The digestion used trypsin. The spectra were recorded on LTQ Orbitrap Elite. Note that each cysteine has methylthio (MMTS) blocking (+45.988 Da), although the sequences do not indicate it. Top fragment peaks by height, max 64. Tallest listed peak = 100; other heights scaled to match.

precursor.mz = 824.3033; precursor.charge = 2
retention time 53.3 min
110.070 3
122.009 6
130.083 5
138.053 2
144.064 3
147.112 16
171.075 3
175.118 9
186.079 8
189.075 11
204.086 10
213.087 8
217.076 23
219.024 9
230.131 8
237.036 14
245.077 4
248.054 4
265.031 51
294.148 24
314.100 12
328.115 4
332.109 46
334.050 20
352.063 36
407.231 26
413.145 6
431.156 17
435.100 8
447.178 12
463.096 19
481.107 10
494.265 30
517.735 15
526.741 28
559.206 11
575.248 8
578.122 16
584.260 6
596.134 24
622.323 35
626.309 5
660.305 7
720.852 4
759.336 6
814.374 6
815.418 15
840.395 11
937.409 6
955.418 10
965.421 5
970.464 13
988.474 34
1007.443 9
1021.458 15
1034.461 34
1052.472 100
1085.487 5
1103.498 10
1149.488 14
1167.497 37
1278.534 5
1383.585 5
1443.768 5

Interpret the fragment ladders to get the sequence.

Precursor (2+) at m/z 824.3033: neutral mass 1646.592 Da.

y-ion series, C-terminus onward, starting at 19.018 (water plus a proton):
y1 147.112: +128.094 = K
y2 294.148: +147.036 = M(+15.99)
y3 407.231: +113.083 = L/I
y4 494.265: +87.034 = S
y5 622.323: +128.058 = Q
y? 840.395: +218.072 = possibly A + M(+15.99), or M + S (order not shown)
y? 955.418: +115.023 = D
y? 1052.472: +97.054 = P
y? 1167.497: +115.025 = D
y? 1383.585: +216.088 = possibly D + T, or E + S (order not shown)
Remainder from the last y ion to MH+: 264.01 = possibly C(+45.99) + D (order not shown)

b ladder as read from the N-terminus, with a proton (1.007) as the base:
b2 265.031: +264.024 = possibly C(+45.99) + D (order not shown)
b3 352.063: +87.032 = S
b4 481.107: +129.044 = E
b5 596.134: +115.027 = D

Sequence with mass gaps: {264.024}SEDPD{218.072}QSLM[+15.9949]K. L stands for leucine or isoleucine, which have the same mass.

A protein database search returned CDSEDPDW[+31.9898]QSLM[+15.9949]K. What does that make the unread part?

264.024: C[+45.9877]D, 264.024 by calculation
218.072: W[+31.9898], 218.069 by calculation
Peptide mass: 1646.590 Da (calculated).

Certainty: probable
Identified fragments: {"a1": 122.009, "y1": 147.112, "int DP": 213.087, "a2": 237.036, "int ED": 245.077, "b2": 265.031, "y2": 294.148, "int DSE-H2O": 314.100, "int DPD": 328.115, "int DSE": 332.109, "b3-H2O": 334.050, "b3": 352.063, "y3": 407.231, "int PDW[+31.9898]": 431.156, "b4-H2O": 463.096, "b4": 481.107, "y4": 494.265, "y8-H2O²⁺": 517.735, "y8²⁺": 526.741, "y9-H2O²⁺": 575.248, "b5-H2O": 578.122, "b5": 596.134, "y5": 622.323, "int PDW[+31.9898]QSL": 759.336, "y6": 840.395, "y7-H2O": 937.409, "y7": 955.418, "y8-CH4SO": 988.474, "y8-H2O": 1034.461, "y8": 1052.472, "y9-CH4SO": 1103.498, "y9-H2O": 1149.488, "y9": 1167.497, "y10-H2O": 1278.534, "y11": 1383.585}